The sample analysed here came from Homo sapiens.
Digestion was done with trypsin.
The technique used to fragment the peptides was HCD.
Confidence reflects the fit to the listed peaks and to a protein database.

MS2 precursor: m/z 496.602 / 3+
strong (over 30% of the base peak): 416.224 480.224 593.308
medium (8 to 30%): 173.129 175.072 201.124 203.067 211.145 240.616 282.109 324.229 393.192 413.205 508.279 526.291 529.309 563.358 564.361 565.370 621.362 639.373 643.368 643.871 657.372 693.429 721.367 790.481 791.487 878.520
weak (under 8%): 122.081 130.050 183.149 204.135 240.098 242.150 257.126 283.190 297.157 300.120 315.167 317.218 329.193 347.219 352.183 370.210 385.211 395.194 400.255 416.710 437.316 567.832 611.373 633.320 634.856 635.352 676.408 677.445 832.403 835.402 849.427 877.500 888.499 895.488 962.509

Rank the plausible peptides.
* DSPLLLQQISAM[+15.9949]R (0.99)

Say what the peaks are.
y3+ +AM[+15.9949]R (393.192); y4+ +S (480.224); y4++ (240.616); y5+ +I (593.308); y5++ (297.157); y6+ +Q (721.367); y7+ +Q (849.427); y8+ +L (962.509); y11++ +PLL (643.368); b2+ +DS (203.067); b3+ +P (300.120); b4+ +L (413.205); b5+ +L (526.291); b6+ +L (639.373); b8+ +QQ (895.488); y3-CH4SO+ (329.193); y4-CH4SO+ (416.224); y5-CH4SO+ (529.309); y6-CH4SO+ (657.372); y6-H2O++ (352.183); y7-NH3+ (832.403); y11-CH4SO++ (611.373); y11-NH3++ (634.856); b3-H2O+ (282.109); b4-H2O+ (395.194); b5-H2O+ (508.279); b6-H2O+ (621.362); a2+ (175.072); a4+ (385.211); internal-IS-CO (173.129); internal-PL-CO (183.149); internal-IS (201.124); internal-PL (211.145); internal-LQ (242.150); internal-QQ (257.126); internal-PLL (324.229); internal-LQQ (370.210); internal-PLLL (437.316); internal-PLLLQ (565.370); internal-PLLLQQ (693.429); y11-NH3++ 13C (635.352); y11++ 13C (643.871)